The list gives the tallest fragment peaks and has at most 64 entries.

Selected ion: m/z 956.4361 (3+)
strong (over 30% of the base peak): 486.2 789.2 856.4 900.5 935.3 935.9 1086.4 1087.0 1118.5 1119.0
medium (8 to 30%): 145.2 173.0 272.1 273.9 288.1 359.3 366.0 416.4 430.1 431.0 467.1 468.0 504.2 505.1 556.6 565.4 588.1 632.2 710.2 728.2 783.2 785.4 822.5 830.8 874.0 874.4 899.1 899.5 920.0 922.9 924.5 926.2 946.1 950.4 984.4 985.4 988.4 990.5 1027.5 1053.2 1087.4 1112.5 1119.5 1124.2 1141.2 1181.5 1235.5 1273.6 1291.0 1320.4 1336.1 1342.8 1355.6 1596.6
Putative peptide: TADSEKPFEDAQEM(ox)C(cam)KQAGGQLASPR (very strong)
Modifications: oxidation on M14 and carbamidomethylation on C15; Calculated monoisotopic mass: 2866.2862 Da; Error: +0.1 ppm; Bonds covered: 13 of 25; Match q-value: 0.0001; Neutral mass: 2866.286 Da; Residues the ladder does not order: T1-A2, S4-E5, P7-D10, A11-C15, G20-L22, P25-R26
Matched peaks:
272.1	y2
359.3	y3
430.1	y4
728.2	y7
785.4	y8
856.4	y9
984.4	y10
1112.5	y11
874.4	y16++
1118.5	y20++
1291.0	y23++
173.0	b2
288.1	b3
504.2	b5
632.2	b6
486.2	b5-H2O
988.4	b9-NH3
922.9	y25+++ or y17-H2O++
950.4	precursor-H2O+++

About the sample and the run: This sample is of Mus musculus origin. Digestion was done with trypsin. Low-resolution MS/MS; allow 0.5 m/z on fragment masses.